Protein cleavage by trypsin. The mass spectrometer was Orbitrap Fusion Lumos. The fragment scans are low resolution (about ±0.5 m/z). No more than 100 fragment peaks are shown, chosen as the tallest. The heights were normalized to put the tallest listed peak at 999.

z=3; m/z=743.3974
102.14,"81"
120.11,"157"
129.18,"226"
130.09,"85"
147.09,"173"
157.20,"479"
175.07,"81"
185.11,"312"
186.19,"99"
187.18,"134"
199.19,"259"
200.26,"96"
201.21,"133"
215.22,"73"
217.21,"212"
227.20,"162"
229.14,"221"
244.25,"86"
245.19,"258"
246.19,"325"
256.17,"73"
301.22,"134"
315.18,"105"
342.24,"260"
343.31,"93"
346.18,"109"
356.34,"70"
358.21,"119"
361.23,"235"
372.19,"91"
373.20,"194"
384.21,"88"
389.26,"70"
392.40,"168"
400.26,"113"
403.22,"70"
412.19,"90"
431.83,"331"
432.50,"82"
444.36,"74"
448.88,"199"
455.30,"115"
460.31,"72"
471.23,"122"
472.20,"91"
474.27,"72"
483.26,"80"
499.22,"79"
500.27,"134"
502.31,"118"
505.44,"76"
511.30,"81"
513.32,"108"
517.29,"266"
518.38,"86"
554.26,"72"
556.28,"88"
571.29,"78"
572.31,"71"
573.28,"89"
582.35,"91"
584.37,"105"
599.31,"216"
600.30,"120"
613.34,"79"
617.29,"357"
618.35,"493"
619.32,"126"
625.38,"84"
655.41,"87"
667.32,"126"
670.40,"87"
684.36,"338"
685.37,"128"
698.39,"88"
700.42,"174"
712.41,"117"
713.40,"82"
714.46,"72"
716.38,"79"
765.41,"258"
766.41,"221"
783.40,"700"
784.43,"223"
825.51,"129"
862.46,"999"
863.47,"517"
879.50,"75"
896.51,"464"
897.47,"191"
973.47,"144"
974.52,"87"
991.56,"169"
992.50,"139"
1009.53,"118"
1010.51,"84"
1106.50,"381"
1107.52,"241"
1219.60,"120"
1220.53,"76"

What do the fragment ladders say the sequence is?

A neutral mass of 2227.170 Da follows from the precursor at m/z 743.3974 with charge 3+.

y series | from C-terminus | start H2O + H+ (19.018):
y1 147.09: +128.07 = K/Q
y2 246.19: +99.10 = V
y3 361.23: +115.04 = D
y4 460.31: +99.08 = V
y5 517.29: +56.98 = G
y6 618.35: +101.06 = T
y7 765.41: +147.06 = F
y8 862.46: +97.05 = P
y9 991.56: +129.10 = E
y10 1106.50: +114.94 = D
y11 1219.60: +113.10 = L/I
From the end of the y ladder to the whole peptide (MH+): 1008.58 = a stretch of undetermined residues

From a start of one proton (1.007), the b ions read from the N-terminal end:
b2 185.11: +184.10 = tentatively A + L/I, or P + S, order unknown
b3 256.17: +71.06 = A
b4 384.21: +128.04 = K/Q
b5 499.22: +115.01 = D
b6 556.28: +57.06 = G
b7 684.36: +128.08 = K/Q
b8 783.40: +99.04 = V
b9 896.51: +113.11 = L/I
b10 1009.53: +113.02 = L/I

Reading, N- to C-terminus: [gap 184.10]A(K/Q)DG(K/Q)VLLLDEPFTGVDV(K/Q) (unresolved stretches are given as masses). L is written for L/I.

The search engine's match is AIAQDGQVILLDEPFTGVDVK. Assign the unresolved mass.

Gap 184.10 -> AI (184.121)
Total: 2227.174 Da calculated, 2227.170 Da from the precursor.

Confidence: confident
Labelled peaks: 120.11 (imm(F)) | 147.09 (y1+) | 157.20 (a2+) | 185.11 (b2+) | 229.14 (y2-NH3+) | 246.19 (y2+) | 256.17 (b3+) | 361.23 (y3+) | 384.21 (b4+) | 431.83 (y8++) | 460.31 (y4+) | 471.23 (a5+) | 499.22 (b5+) | 500.27 (y5-NH3+) | 505.44 (b10++) | 517.29 (y5+) | 518.38 (y5+ iso1) | 554.26 (y10++) | 556.28 (b6+) | 618.35 (y6+) | 667.32 (b7-NH3+ or y12++) | 684.36 (b7+) | 685.37 (b7+ iso1) | 765.41 (y7+) | 783.40 (b8+) | 784.43 (b8+ iso1) | 862.46 (y8+) | 863.47 (y8+ iso1) | 879.50 (b9-NH3+) | 896.51 (b9+) | 897.47 (b9+ iso1) | 973.47 (y9-H2O+) | 991.56 (y9+) | 1009.53 (b10+) | 1010.51 (b10+ iso1) | 1106.50 (y10+) | 1107.52 (y10+ iso1) | 1219.60 (y11+) | 1220.53 (y11+ iso1)